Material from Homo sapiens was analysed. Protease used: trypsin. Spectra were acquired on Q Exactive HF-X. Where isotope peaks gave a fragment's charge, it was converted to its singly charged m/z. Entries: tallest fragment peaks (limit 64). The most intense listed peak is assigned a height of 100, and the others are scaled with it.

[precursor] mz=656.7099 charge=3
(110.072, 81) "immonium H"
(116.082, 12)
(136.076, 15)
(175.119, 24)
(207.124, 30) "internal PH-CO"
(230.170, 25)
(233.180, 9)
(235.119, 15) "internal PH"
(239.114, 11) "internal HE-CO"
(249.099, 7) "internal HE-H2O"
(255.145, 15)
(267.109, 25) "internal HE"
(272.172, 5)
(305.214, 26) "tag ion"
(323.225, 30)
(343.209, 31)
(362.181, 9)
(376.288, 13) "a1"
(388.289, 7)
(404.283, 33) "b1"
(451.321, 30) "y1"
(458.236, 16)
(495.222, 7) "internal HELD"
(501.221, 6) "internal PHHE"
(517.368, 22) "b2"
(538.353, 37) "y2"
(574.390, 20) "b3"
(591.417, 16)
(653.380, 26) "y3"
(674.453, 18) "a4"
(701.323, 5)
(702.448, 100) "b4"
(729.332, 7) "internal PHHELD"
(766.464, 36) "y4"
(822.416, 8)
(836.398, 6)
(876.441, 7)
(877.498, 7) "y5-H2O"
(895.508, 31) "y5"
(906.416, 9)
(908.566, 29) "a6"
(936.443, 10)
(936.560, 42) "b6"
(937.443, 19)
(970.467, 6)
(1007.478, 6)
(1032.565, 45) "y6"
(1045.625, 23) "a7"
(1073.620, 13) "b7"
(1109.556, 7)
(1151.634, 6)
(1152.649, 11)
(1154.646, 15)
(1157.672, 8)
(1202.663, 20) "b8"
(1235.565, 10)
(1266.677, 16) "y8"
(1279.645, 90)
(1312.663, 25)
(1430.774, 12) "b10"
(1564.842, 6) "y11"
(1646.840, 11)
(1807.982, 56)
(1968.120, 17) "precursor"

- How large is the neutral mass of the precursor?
  Neutral mass = 3 × (m/z − 1.00728) = 1967.108 Da.

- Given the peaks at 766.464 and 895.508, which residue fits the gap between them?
  That is a gap of 129.044, so it matches glutamate (E) (residue mass 129.043).

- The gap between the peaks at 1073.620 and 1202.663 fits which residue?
  The two peaks differ by 129.043; this matches glutamate (E), residue mass 129.043.

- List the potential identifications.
  [+304.2071]-VLGQPHHELDSK[+304.2071], near certain, 99%

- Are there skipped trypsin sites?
  It has none.